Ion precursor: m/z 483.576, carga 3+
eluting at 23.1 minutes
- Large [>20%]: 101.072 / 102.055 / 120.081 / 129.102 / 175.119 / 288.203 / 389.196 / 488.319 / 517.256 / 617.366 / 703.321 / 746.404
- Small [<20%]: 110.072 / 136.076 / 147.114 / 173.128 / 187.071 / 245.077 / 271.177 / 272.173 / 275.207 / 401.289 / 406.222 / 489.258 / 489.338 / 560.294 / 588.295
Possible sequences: {"RTMQADEESIIR": "very strong"}
Modifications: none | Monoisotopic mass: 1447.7089 Da | Share of listed intensity explained: 76% | Backbone bonds with an ion: 9 of 11 | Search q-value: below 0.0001 | Neutral mass: 1447.706 Da | Residues the ladder does not order: R1-M3
What each peak is: Q immonium = 101.072; E immonium = 102.055; y1 = 175.119; int AD = 187.071; int DE = 245.077; y2-NH3 = 271.177; y2 = 288.203; b3 = 389.196; y3 = 401.289; y4 = 488.319; a4 = 489.258; b4 = 517.256; a5 = 560.294; b5 = 588.295; y5 = 617.366; b6 = 703.321; y6 = 746.404

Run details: Biological source: Microbacterium sp. Proteins were digested with trypsin. Which instrument? Q Exactive HF.